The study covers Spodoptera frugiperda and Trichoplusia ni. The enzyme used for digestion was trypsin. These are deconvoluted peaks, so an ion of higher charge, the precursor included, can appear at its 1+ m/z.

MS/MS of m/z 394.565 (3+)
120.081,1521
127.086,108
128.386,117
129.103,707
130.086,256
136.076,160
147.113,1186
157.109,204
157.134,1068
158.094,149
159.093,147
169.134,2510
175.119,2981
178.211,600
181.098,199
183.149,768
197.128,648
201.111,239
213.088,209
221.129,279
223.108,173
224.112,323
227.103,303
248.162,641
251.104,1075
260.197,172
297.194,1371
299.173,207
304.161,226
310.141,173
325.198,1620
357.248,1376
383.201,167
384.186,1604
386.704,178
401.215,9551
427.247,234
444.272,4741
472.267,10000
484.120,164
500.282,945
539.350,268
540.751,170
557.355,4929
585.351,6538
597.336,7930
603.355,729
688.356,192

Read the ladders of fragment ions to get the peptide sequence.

Taking the precursor at m/z 394.565 with its charge of 3+, we get a neutral mass of 1180.673 Da.

y ions: C-terminus first, starting mass water plus a proton (19.018):
y1 175.119: +156.101 = R
y2 304.161: +129.042 = E
y3 401.215: +97.054 = P
y4 500.282: +99.067 = V
y5 597.336: +97.054 = P
From the final y ion to the full peptide (MH+): 584.34 = unidentified residues

b ladder (N-terminus first), start = proton (1.007):
b 325.198: +324.191 = unidentified residues
b 472.267: +147.069 = F
b 585.351: +113.084 = L/I

These singly charged ions give only part of the sequence: (324.191 Da)FLPVPER. Mass does not tell L from I, so L stands for either.

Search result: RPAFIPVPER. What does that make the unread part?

RPA weighs 324.191, for the gap of 324.191.
Calculated mass 1180.672 Da; observed 1180.673 Da.

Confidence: 99%
Peak identities:
| m/z | ion |
|---|---|
| 472.267 | b4 |
| 401.215 | y3 |
| 597.336 | y5 |
| 585.351 | b5 |
| 557.355 | a5 |
| 444.272 | a4 |
| 175.119 | y1 |
| 169.134 | internal PV-CO |
| 325.198 | b3 |
| 384.186 | y3-NH3 |
| 120.081 | Imm-F |
| 500.282 | y4 |
| 197.128 | internal PV |
| 227.103 | internal PE |
| 201.111 | y3^2 |
| 304.161 | y2 |
| 299.173 | y5^2 |
| 157.109 | y1-H2O |
| 383.201 | y3-H2O |
| 158.094 | y1-NH3 |